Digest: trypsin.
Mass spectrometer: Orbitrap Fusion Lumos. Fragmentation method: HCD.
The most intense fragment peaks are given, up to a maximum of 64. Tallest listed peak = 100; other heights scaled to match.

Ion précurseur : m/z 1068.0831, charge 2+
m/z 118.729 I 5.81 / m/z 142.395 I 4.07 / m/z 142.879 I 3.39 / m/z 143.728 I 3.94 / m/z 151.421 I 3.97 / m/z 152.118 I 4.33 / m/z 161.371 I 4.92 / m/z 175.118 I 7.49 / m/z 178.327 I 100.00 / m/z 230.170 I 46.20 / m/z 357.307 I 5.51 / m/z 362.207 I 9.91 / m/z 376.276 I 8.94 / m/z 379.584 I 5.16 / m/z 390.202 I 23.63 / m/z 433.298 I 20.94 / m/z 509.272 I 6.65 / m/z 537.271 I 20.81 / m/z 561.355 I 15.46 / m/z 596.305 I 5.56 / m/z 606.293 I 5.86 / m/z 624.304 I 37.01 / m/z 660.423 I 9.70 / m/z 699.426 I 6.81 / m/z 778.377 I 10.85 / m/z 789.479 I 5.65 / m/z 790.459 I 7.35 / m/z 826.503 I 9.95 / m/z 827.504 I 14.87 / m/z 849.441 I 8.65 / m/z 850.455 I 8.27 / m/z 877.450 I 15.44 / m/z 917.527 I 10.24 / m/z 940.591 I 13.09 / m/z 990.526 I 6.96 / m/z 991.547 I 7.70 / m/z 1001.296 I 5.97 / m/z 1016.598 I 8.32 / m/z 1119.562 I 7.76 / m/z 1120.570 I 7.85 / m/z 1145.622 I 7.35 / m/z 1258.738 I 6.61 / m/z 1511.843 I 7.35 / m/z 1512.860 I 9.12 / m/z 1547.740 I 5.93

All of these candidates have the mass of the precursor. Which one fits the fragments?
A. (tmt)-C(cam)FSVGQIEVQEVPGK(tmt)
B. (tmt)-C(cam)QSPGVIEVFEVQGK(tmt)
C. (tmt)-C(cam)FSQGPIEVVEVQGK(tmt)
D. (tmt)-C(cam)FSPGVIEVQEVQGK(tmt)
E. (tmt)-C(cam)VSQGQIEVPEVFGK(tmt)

D, peptide (tmt)-C(cam)FSPGVIEVQEVQGK(tmt).

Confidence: firm, 99%
Fragment annotation: 230.170 = tag ion | 362.207 = a1 | 376.276 = y1 | 390.202 = b1 | 433.298 = y2 | 509.272 = a2 | 537.271 = b2 | 561.355 = y3 | 596.305 = a3 | 606.293 = b3-H2O | 624.304 = b3 | 660.423 = y4 | 778.377 = b5 | 789.479 = y5 | 877.450 = b6 | 917.527 = y6 | 990.526 = b7 | 1016.598 = y7 | 1119.562 = b8 | 1120.570 = b8 isotope | 1145.622 = y8 | 1258.738 = y9 | 1511.843 = y12